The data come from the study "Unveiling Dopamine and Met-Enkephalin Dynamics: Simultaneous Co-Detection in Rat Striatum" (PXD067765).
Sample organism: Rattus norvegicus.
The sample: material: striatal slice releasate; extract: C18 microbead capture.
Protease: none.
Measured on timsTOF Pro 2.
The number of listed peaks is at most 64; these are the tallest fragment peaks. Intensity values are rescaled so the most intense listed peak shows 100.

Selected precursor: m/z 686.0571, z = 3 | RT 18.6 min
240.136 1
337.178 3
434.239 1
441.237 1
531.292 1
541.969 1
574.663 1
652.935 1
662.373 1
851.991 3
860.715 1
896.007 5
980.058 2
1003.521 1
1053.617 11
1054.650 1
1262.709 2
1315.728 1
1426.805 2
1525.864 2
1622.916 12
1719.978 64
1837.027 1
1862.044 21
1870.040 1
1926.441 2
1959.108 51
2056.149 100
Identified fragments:
| m/z | ion |
|---|---|
| 1053.617 | y10 |
| 1426.805 | y13 |
| 1525.864 | y14 |
| 1622.916 | y15 |
| 1719.978 | y16 |
| 896.007 | y17^2 |
| 1862.044 | y18 |
| 1959.108 | y19 |
| 980.058 | y19^2 |
| 337.178 | b4 |
| 434.239 | b5 |
| 531.292 | b6 |
| 1003.521 | b10 |
| 1262.709 | y12-NH3 |
| 851.991 | y16-NH3^2 |
| 1837.027 | b18-NH3 |
| 2056.149 | prec |
| 240.136 | int(PAA) |
Proposed sequence: PPAAPPVFPEVRVRPGSVLA
Probability: 90%
Next best: nothing close
PTMs: none
Elemental formula: C96H154N26O24
Theoretical neutral mass: 2055.1629 Da
Explained intensity: 96%
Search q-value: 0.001
Protein: G protein-regulated inducer of neurite outgrowth 1 (Gprin1, A0A8I6AJM0)
Order taken from the database: F8-E10, V11-A20